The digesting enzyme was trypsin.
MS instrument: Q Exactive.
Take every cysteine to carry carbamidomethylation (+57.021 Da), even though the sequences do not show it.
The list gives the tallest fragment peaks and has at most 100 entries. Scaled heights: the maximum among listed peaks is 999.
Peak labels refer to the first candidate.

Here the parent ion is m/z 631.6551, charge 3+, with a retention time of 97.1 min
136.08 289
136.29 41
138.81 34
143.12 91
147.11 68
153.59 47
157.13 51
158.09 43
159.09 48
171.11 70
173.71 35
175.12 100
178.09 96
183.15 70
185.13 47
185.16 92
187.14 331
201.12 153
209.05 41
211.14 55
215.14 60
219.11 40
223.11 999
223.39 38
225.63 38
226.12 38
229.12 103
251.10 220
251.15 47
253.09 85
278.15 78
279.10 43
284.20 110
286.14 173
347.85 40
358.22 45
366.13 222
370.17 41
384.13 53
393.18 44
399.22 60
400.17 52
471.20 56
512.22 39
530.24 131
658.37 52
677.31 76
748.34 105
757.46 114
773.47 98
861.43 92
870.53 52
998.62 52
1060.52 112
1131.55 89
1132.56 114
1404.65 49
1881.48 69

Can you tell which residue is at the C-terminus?
K, that is, lysine.

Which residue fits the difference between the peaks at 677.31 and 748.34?
With a residue mass of 71.04, alanine (A) matches the gap of 71.03.

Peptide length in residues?
Length: 17 residues.

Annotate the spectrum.
y1 147.11
y2 278.15
y3 393.18
y4 530.24
y5 677.31
y6 748.34
y7 861.43
y9 1060.52
y10 1131.55
b2 251.10
b3 366.13
y4-H2O 512.22
a2 223.11
internal-IG-CO 143.12
internal-IA-CO 157.13
internal-IG 171.11
internal-IA 185.13
internal-DI-CO 201.12
internal-AF 219.11
internal-DI 229.12
internal-HD 253.09
internal-YD 279.10
internal-IGL 284.20
internal-DIG 286.14
internal-HDM 384.13
internal-DIGL 399.22
internal-AFHD 471.20
Imm-Y 136.08
y10 13C 1132.56

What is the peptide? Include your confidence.
SYDIGLIAAQLAFHDMK
Chance of being right: 0.99
Competing matches: none in contention

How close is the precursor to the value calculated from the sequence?
The error is -3.6 ppm relative to the theoretical m/z of 631.6573.

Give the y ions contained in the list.
y1, y2, y3, y4, y5, y6, y7, y9 and y10.